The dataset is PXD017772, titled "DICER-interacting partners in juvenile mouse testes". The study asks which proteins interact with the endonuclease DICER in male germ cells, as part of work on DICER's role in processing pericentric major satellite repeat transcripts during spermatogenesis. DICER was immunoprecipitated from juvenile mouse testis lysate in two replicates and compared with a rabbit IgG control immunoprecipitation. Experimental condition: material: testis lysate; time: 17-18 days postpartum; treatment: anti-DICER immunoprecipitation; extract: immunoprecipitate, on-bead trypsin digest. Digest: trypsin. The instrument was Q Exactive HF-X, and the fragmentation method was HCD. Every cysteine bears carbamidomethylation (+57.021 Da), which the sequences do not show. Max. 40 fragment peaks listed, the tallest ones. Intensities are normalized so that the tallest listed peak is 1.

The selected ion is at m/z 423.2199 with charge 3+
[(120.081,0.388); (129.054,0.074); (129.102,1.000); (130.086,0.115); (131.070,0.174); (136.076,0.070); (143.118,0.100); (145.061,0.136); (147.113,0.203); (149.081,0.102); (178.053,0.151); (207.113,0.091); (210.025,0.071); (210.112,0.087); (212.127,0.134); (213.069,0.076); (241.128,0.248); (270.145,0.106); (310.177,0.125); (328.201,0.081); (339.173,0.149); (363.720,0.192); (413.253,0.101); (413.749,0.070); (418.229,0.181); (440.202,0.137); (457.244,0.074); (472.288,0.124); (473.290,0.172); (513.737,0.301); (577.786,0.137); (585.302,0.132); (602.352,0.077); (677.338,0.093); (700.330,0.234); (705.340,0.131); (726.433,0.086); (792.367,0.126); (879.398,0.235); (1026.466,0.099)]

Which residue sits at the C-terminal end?
It is lysine (K).

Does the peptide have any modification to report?
None to report.

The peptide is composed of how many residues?
Peptide length = 10 residues.

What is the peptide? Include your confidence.
IKFSDDRVCK
P(correct): 0.99

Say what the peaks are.
y1 = 147.11 | y5 = 677.34 | y5++ = 339.17 | y6 = 792.37 | y7 = 879.40 | y7++ = 440.20 | y8 = 1026.47 | y8++ = 513.74 | y9++ = 577.79 | y1-H2O = 129.10 | y1-NH3 = 130.09 | immonium F = 120.08

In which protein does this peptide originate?
Putative RNA-binding protein Luc7-like 2 (Luc7l2, Q7TNC4), residues 28 to 37.

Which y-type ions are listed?
y1, y5, y6, y7, y8 and y9.

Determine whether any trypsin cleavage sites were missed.
2: after K2 and R7.